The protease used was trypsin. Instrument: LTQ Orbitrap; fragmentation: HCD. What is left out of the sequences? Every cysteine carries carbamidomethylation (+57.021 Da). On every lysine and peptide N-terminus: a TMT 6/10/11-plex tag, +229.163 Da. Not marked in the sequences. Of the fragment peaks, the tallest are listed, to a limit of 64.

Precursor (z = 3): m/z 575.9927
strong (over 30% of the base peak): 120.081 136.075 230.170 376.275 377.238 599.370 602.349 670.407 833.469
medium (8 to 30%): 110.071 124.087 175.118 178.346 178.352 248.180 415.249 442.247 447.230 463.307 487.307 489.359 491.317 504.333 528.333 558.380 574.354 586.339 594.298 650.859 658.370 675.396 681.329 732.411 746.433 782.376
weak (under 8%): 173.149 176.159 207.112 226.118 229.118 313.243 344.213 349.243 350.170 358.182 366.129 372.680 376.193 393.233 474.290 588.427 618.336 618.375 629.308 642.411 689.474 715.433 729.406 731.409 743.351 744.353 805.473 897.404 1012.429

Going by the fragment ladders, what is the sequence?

Neutral mass 1724.956 Da (precursor m/z 575.9927, 3+).

The y ions, taken from the C-terminus, build up from water plus a proton (19.018):
y1 376.275: +357.257 = K(+229.16)
y2 504.333: +128.058 = Q
y3 618.375: +114.042 = N
y4 675.396: +57.021 = G
y5 746.433: +71.037 = A
MH+ minus the last y ion: 979.53 = an unresolved gap

b ladder from the N-terminus, baseline proton = 1.007:
b1 344.213: +343.206 = N with the terminal +229.16
b2 415.249: +71.036 = A
b3 528.333: +113.084 = L/I
b4 599.370: +71.037 = A
b5 670.407: +71.037 = A
b6 833.469: +163.062 = Y

From b 833.469, y 746.433 and the neutral mass: 147.07 = F

NAIAAYFAGNQK is the matched peptide, and its calculated mass is 1724.962 Da. Note that the steps do not separate L from I.

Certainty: 99%
Peak identities: 120.081 immonium F | 136.075 immonium Y | 230.170 tag ion | 344.213 b1 | 376.275 y1 | 415.249 b2 | 487.307 y2-NH3 | 504.333 y2 | 528.333 b3 | 599.370 b4 | 618.375 y3 | 642.411 a5 | 658.370 y4-NH3 | 670.407 b5 | 675.396 y4 | 729.406 y5-NH3 | 746.433 y5 | 805.473 a6 | 833.469 b6